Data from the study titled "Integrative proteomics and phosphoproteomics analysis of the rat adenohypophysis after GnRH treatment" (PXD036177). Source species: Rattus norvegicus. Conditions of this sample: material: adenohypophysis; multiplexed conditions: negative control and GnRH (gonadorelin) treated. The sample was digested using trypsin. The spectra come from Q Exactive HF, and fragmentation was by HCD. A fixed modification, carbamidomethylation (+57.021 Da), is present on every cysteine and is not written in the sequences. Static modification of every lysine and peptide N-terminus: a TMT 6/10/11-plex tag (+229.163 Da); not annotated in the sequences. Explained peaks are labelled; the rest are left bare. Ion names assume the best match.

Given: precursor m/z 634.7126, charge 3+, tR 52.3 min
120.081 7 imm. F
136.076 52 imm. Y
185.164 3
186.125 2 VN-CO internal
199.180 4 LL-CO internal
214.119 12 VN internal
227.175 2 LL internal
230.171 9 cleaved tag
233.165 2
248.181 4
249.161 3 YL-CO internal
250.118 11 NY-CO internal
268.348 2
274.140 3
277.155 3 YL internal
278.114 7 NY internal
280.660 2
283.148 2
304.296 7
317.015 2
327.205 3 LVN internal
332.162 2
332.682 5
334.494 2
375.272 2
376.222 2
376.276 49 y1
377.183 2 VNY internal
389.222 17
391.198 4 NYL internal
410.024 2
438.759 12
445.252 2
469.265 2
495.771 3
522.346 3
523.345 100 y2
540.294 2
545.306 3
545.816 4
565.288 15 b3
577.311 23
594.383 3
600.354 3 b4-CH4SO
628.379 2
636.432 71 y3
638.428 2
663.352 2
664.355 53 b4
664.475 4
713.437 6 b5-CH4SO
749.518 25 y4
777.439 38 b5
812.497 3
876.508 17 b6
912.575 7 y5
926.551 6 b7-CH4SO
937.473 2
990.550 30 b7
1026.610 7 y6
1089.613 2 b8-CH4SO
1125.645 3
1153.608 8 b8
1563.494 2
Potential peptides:
1. TSM(ox)VLVNYLLFK, 99%
Chemical formula: C84[13C]8H150N16[15N]2O22S
Precursor mass error: +3.0 ppm
Explained intensity: 80%
Precursor neutral mass: 1901.116 Da
Residues whose order the peaks leave open: T1-M3